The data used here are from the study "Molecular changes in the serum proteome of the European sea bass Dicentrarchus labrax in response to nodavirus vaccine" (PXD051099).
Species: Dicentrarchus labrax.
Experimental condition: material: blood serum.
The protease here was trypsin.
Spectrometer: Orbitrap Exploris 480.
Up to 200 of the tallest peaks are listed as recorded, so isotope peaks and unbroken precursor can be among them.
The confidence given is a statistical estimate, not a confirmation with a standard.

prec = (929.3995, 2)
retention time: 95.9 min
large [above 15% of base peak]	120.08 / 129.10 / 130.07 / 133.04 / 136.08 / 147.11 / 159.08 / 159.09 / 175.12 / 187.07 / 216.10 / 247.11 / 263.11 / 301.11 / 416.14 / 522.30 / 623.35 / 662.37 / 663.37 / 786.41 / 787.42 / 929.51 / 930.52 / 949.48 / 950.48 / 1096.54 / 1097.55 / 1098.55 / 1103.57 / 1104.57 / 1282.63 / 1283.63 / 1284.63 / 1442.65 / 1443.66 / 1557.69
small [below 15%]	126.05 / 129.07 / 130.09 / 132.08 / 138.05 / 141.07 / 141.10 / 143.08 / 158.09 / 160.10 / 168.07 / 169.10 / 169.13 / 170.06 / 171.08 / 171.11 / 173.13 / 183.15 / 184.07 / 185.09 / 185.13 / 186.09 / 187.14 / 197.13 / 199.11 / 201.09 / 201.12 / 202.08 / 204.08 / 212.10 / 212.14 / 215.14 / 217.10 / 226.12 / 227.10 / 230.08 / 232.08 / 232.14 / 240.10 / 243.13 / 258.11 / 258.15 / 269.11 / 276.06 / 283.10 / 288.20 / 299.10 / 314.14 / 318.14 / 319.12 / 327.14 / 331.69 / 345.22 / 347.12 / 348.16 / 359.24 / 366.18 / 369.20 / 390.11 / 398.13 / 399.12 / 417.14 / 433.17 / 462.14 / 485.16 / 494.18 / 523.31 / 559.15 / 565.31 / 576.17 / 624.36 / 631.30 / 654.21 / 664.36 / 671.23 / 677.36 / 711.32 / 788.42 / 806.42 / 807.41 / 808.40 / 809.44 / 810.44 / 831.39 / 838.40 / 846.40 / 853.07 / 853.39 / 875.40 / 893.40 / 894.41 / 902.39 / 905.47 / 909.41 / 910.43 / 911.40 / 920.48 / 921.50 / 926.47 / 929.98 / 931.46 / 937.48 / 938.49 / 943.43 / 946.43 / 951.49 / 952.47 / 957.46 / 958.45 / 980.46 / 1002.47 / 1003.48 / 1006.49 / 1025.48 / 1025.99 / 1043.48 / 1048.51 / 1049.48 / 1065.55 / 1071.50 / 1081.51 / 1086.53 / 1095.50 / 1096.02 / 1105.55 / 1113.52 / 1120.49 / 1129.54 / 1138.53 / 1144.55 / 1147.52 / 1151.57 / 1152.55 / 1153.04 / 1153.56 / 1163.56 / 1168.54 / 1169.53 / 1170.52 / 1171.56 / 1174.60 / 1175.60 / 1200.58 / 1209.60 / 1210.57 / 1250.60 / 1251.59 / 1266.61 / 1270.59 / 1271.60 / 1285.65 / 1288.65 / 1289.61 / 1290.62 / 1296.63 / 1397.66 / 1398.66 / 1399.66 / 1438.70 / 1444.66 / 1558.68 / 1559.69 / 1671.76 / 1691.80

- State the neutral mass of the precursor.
  From (m/z − 1.00728) × 2 we get 1856.784 Da.

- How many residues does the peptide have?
  Length: 14 residues.

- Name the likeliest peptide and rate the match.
  - DANDC[+57.0215]WFYYTYAIR, probability 99%

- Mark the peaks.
  imm F 120.08 | imm C(cam) 133.04 | imm Y 136.08 | y1-NH3+ 158.09 | a2+ 159.08 | imm W 159.09 | imm W isotope 160.10 | y1+ 175.12 | int(AI) 185.13 | int(AN) 186.09 | b2+ 187.07 | int(ND-CO) 202.08 | int(ND) 230.08 | int(DC[+57.0215]) 276.06 | b3-H2O+ 283.10 | y2+ 288.20 | b3+ 301.11 | int(C[+57.0215]W-CO) 319.12 | int(C[+57.0215]W) 347.12 | y3+ 359.24 | int(NDC[+57.0215]) 390.11 | b4-H2O+ 398.13 | b4-NH3+ 399.12 | b4+ 416.14 | b4+ isotope 417.14 | int(DC[+57.0215]W) 462.14 | int(C[+57.0215]WF) 494.18 | y4+ 522.30 | y4+ isotope 523.31 | b5-NH3+ 559.15 | b5+ 576.17 | y5+ 623.35 | y5+ isotope 624.36 | y6+ 786.41 | y6+ isotope 787.42 | y6+ 2nd isotope 788.42 | y7+ 949.48 | y7+ isotope 950.48 | y7+ 2nd isotope 951.49 | y8+ 1096.54 | y8+ isotope 1097.55 | y8+ 2nd isotope 1098.55 | y9+ 1282.63 | y9+ isotope 1283.63 | y9+ 2nd isotope 1284.63 | y10+ 1442.65 | y10+ isotope 1443.66 | y10+ 2nd isotope 1444.66 | y11+ 1557.69 | y11+ isotope 1558.68 | y11+ 2nd isotope 1559.69

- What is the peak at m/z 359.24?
  The peak at m/z 359.24 is the ion y3+, which here means the last 3 residues (AIR), charge 1+.

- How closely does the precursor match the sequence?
  Calc. m/z 929.3987, error +0.9 ppm.